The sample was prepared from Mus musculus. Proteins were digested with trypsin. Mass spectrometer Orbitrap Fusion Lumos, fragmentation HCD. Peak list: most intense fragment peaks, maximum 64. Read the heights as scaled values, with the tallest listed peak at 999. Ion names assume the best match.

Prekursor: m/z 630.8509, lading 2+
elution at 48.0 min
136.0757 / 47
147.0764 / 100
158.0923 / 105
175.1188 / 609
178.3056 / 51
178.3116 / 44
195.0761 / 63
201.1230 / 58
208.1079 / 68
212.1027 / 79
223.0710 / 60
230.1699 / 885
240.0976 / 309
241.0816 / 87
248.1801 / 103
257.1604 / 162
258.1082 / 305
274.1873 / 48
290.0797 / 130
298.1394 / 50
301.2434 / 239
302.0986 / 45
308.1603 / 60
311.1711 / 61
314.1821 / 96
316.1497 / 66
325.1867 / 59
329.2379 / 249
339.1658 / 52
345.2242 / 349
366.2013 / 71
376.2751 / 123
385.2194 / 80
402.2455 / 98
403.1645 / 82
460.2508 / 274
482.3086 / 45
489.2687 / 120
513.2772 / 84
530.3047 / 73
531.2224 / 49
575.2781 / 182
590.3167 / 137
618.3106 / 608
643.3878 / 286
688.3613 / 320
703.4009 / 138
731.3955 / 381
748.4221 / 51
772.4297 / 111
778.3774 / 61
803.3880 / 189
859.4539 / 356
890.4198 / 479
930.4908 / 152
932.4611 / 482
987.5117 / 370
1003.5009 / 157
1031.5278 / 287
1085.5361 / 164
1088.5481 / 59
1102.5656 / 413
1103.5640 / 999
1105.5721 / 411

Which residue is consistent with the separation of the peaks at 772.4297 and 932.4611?
The match is cysteine (C) with carbamidomethylation: gap 160.0314, residue mass 160.0306.

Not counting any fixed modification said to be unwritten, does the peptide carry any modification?
Yes, report a TMT 6/10/11-plex tag on the N-terminus and carbamidomethylation on C2.

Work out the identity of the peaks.
175.1188: y1+ +R, 274.1873: y2+ +V, 402.2455: y4+ +AG, 530.3047: y5+ +Q, 643.3878: y6+ +I, 772.4297: y7+ +E, 932.4611: y8+ +C[Carbamidomethyl], 329.2379: b1+ +[TMT6plex]-V, 489.2687: b2+ +C[Carbamidomethyl], 618.3106: b3+ +E, 731.3955: b4+ +I, 859.4539: b5+ +Q, 930.4908: b6+ +A, 987.5117: b7+ +G, 158.0923: y1-NH3+, 257.1604: y2-NH3+, 314.1821: y3-NH3+, 385.2194: y4-NH3+, 513.2772: y5-NH3+, 301.2434: a1+, 590.3167: a3+, 703.4009: a4+, 403.1645: internal C[Carbamidomethyl]EI, 531.2224: internal C[Carbamidomethyl]EIQ, 230.1699: cleaved tag

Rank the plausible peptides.
[TMT6plex]-VC[Carbamidomethyl]EIQAGVR [99%]

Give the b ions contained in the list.
b1, b2, b3, b4, b5, b6 and b7.